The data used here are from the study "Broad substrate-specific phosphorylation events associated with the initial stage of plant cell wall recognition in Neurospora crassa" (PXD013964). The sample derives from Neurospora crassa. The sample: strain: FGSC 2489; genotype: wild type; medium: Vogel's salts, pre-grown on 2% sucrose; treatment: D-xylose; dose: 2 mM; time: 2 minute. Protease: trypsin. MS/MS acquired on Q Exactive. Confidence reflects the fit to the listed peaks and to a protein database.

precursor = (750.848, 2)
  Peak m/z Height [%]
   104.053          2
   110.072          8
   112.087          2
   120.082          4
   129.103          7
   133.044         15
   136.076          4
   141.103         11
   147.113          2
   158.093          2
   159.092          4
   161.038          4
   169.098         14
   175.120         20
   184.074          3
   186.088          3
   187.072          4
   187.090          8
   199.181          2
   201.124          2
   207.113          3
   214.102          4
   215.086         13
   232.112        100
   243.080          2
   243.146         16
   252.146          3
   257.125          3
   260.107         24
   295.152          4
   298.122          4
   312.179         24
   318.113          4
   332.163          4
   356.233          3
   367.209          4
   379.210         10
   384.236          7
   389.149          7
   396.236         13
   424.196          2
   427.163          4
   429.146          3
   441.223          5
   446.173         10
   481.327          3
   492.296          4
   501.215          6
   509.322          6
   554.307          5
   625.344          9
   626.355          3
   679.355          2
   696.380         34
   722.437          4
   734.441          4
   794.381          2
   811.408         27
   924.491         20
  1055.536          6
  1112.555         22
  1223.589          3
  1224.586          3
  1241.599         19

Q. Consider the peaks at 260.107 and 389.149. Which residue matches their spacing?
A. The interval measures 129.042 and matches glutamate (E), residue mass 129.043.

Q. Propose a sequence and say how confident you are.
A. C[+57.0215]VEGMIDAALEHR (99%)

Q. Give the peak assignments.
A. a2 232.112, y6 696.380, y7 811.408, y2 312.179, b2 260.107, y10 1112.555, y1 175.120, y8 924.491, y11 1241.599, a1 133.044, b4 446.173, y5 625.344, immonium H 110.072, b3 389.149, y9 1055.536, y3 441.223, y4 554.307, y2-NH3 295.152, internal EG 187.072, internal EGM 318.113, y11-H2O+i 1224.586, y11-H2O 1223.589, y6-NH3 679.355, y7-NH3 794.381, y1-NH3 158.093, immonium M 104.053, y3-NH3 424.196, immonium R-NH3 112.087

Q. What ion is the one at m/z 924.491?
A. mz=924.491; ion=y8; description=the last 8 residues (IDAALEHR), charge 1+

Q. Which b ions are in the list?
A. b2, b3 and b4.

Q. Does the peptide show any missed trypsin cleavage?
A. No missed sites.

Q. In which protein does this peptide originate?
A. UDP-galactopyranose mutase (NCU01824, Q1K582), residues 119 to 131.